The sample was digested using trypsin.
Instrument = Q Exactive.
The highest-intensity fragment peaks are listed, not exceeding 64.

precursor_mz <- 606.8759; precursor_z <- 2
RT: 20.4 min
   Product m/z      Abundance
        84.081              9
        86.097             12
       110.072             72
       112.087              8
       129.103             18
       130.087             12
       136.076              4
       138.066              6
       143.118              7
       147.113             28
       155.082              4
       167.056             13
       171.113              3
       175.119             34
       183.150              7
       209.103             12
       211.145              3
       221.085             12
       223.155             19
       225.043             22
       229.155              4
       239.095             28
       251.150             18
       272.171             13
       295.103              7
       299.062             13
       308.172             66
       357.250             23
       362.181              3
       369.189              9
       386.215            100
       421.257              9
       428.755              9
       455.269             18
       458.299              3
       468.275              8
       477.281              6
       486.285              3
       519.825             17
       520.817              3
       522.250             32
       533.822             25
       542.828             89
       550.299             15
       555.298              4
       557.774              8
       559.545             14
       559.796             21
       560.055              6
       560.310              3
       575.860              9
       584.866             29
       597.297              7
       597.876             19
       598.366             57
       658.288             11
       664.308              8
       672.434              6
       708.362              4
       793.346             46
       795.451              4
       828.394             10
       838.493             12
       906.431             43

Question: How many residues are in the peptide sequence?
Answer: Length: 10 residues.

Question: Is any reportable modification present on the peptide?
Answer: Nope.

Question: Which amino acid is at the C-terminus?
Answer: Lysine, written K.

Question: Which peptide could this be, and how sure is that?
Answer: RRVELTTPIK (high, 95%)

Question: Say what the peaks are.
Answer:
  598.37 precursor-NH3++
  147.11 y1+
  533.82 b9++
  357.25 y3+
  597.88 precursor-H2O++
  129.10 y1-H2O+
  519.83 y9-H2O++
  130.09 y1-NH3+
  838.49 b7-H2O+
  86.10 immonium L/I
  428.76 b7++
  84.08 immonium K-NH3
  468.28 b8-H2O++
  112.09 immonium R-NH3
  477.28 b8++
  672.43 y6+
  458.30 y4+
Apparently also in the isolation window: VAHIEYDPNR, 2+, precursor 607.30. Ions: b2+ 171.11, y1+ 175.12, b3+ 308.17, y3+ 386.22, b4+ 421.26, b5+ 550.30, y5+ 664.31, y6+ 793.35, b7+ 828.39, y7+ 906.43